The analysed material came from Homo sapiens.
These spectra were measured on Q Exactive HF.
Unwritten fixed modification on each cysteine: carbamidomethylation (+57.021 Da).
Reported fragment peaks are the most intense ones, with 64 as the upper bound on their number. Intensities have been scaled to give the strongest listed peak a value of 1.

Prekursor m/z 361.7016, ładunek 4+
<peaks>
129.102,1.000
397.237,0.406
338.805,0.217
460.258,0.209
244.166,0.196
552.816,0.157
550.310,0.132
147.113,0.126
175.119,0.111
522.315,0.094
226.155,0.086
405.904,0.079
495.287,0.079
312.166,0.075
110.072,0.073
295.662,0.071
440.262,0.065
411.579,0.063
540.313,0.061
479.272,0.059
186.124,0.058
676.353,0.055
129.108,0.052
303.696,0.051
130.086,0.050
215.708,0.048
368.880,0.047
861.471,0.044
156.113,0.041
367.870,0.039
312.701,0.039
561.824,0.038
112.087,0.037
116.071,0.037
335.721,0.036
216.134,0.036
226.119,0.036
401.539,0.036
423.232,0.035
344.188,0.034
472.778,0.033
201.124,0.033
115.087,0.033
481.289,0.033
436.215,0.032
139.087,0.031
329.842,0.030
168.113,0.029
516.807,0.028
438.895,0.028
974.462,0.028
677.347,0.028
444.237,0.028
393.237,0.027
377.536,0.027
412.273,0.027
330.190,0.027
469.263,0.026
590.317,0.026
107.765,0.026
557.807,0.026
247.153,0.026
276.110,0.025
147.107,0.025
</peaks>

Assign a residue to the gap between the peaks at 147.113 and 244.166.
Peak-to-peak difference 97.053; matches proline (P), residue mass 97.053.

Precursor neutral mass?
The calculation (m/z − 1.00728) × 4 returns 1442.777 Da.

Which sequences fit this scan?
{"LKGKGS(+79.97)PRPQAPK": 0.99}

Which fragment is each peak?
R-NH3 immonium (112.087), y1-H2O (129.102), y1-NH3 (130.086), y1 (147.113), y2-H2O (226.155), y2 (244.166), y7(2+) (397.237), y11(3+) (401.539), y12(3+) (444.237), y9-H3PO4(2+) (460.258), int. PRPQ (479.272), y5 (540.313), int. PRPQA (550.310), y11-H3PO4(2+) (552.816)

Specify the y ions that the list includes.
y1, y2, y5, y7, y11 and y12.

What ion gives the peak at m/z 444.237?
The peak at m/z 444.237 is y12(3+): the last 12 residues (KGKGSPRPQAPK), charge 3+.